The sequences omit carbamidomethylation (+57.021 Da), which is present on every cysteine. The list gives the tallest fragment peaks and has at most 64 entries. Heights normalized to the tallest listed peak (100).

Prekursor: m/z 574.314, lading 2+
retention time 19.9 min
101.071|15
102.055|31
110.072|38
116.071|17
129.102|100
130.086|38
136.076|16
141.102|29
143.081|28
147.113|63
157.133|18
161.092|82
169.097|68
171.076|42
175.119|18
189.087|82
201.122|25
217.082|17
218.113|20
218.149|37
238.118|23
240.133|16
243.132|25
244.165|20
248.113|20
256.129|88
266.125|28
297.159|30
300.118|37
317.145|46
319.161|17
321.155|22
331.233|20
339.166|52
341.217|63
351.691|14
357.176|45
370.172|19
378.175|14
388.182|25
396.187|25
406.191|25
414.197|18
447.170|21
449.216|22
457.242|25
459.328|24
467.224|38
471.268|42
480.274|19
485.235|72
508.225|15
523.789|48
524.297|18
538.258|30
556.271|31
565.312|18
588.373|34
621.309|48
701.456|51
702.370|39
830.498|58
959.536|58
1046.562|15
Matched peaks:
147.113: y(1) +K
218.149: y(2) +A
331.233: y(3) +L
459.328: y(4) +K
588.373: y(5) +E
701.456: y(6) +I
830.498: y(7) +E
959.536: y(8) +E
480.274: y(8)^2+
1046.562: y(9) +S
523.789: y(9)^2+
189.087: b(2) +TS
447.170: b(4) +EE
129.102: y(1)-H2O
130.086: y(1)-NH3
201.122: y(2)-NH3
471.268: y(8)-H2O^2+
171.076: b(2)-H2O
300.118: b(3)-H2O
161.092: a(2)
565.312: p-H2O^2+
102.055: imm. E
Call: TSEEIEKLAK
Confidence: 99%
Other candidates: none in contention
PTMs: none
Elemental formula: C49H86N12O19
Explained intensity: 43%
Bond coverage: 9 of 9
Observed mass: 1146.613 Da
Residues whose order the peaks leave open: none

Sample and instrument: Species: Homo sapiens. Sample details: material: ejaculated spermatozoa. The digest was prepared with trypsin. Fragmentation type: HCD.